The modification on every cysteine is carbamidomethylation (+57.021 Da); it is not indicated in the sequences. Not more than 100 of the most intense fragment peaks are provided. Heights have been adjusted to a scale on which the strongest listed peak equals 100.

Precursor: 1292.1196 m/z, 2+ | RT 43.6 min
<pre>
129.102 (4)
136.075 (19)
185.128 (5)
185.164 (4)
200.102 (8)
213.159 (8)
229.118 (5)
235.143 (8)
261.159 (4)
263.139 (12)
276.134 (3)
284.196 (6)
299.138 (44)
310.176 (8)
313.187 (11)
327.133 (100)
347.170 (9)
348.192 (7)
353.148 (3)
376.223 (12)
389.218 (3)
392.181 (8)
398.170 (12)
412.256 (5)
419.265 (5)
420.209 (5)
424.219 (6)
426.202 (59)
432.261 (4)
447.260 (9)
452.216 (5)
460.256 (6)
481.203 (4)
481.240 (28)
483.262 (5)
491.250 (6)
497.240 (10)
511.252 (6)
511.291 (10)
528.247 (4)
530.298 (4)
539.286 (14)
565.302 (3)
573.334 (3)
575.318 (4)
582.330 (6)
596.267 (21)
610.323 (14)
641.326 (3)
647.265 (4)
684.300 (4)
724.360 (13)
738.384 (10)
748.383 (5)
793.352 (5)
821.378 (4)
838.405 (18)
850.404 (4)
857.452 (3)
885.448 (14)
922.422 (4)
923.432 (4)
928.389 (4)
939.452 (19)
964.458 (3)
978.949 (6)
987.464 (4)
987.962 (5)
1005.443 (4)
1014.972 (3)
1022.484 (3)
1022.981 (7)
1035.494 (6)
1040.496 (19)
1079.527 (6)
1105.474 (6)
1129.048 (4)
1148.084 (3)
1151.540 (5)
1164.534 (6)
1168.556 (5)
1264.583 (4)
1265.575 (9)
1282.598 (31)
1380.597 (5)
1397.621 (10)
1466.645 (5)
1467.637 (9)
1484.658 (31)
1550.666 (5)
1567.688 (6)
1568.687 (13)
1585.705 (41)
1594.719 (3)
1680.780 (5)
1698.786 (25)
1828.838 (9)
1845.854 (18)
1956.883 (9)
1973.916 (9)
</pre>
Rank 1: YYVLAQFLTSDNQTTNKDGNYK
Estimated probability: 99%
Mods: none
Precursor mass error: -1.6 ppm
Backbone bonds with an ion: 19 of 21
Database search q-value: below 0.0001
Order taken from the database: Y21-K22
Explained peaks:
129.102: y1-H2O
136.075: Y immonium
185.128: int(LA)
185.164: int(VL-CO)
200.102: int(AQ)
213.159: int(VL)
235.143: int(YV-CO)
261.159: int(FL)
263.139: int(YV)
276.134: int(QF)
284.196: int(VLA)
299.138: a2
310.176: y2
313.187: int(LAQ)
327.133: b2
347.170: int(AQF)
376.223: int(YVL)
389.218: int(QFL)
412.256: int(VLAQ)
424.219: y3
426.202: b3
447.260: int(YVLA)
460.256: int(LAQF)
481.240: y4
511.291: a4
539.286: b4
582.330: a5
596.267: y5
610.323: b5
724.360: y6
738.384: b6
793.352: y14^2+
821.378: y7-NH3
838.405: y7
857.452: a7
885.448: b7
922.422: y8-NH3
923.432: y16^2+
939.452: y8
978.949: y17-NH3^2+
987.464: y17^2+
987.962: y17^2+ M+1
1022.484: y9-H2O
1022.981: y18^2+
1040.496: y9
1079.527: y19^2+
1129.048: y20^2+
1151.540: y10-NH3
1168.556: y10
1264.583: y11-H2O
1265.575: y11-NH3
1282.598: y11
1380.597: y12-NH3
1397.621: y12
1466.645: y13-H2O
1467.637: y13-NH3
1484.658: y13
1567.688: y14-H2O
1568.687: y14-NH3
1585.705: y14
1680.780: y15-H2O
1698.786: y15
1828.838: y16-NH3
1845.854: y16
1956.883: y17-NH3
1973.916: y17

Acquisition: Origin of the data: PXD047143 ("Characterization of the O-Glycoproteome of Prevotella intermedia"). The sample was sourced from Prevotella intermedia ATCC 25611 = DSM 20706. The sample: strain: ATCC 25611. Proteolytic enzyme: trypsin. Instrument of acquisition: Orbitrap Fusion Lumos.